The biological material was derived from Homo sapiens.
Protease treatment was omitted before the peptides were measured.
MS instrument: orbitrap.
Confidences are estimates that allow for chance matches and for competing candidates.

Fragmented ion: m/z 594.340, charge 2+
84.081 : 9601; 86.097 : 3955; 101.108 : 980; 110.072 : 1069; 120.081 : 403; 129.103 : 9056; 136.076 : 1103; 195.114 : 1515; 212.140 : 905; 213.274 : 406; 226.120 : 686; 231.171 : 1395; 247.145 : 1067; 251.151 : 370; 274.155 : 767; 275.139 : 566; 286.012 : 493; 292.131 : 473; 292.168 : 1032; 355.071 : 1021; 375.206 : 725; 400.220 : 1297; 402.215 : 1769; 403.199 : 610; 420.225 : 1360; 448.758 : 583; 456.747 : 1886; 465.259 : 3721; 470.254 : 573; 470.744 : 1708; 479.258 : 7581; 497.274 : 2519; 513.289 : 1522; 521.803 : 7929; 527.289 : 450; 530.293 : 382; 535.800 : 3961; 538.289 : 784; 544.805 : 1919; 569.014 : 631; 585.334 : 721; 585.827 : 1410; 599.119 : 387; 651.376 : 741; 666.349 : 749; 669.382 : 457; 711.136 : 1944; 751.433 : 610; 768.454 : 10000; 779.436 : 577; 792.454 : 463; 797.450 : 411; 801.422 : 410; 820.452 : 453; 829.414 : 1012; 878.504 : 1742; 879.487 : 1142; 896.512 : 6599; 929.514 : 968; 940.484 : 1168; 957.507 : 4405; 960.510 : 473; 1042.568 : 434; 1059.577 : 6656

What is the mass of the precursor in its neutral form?
(m/z − 1.00728) × 2 = 1186.665 Da.

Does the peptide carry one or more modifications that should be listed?
No reportable modification.

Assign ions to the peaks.
231.171 y_2 +IV | 768.454 y_6 | 896.512 y_7 +Q | 448.758 y_7++ | 1059.577 y_8 +Y | 530.293 y_8++ | 292.168 b_2 +KY | 420.225 b_3 +Q | 820.452 b_6 +PRF | 957.507 b_7 +H | 479.258 b_7++ | 535.800 b_8++ +I | 751.433 y_6-NH3 | 879.487 y_7-NH3 | 274.155 b_2-H2O | 275.139 b_2-NH3 | 402.215 b_3-H2O | 403.199 b_3-NH3 | 940.484 b_7-NH3 | 470.254 b_7-H2O++ | 470.744 b_7-NH3++ | 527.289 b_8-NH3++ | 101.108 a_1 | 792.454 a_6 | 929.514 a_7 | 585.334 precursor-H2O++ | 585.827 precursor-NH3++ | 226.120 internal QP | 251.151 internal HI | 292.131 internal YQ | 538.289 internal PRFH | 651.376 internal PRFHI | 84.081 K-NH3 immonium | 86.097 L/I immonium | 110.072 H immonium | 120.081 F immonium | 136.076 Y immonium

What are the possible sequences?
#1 KYQPRFHIV | 99%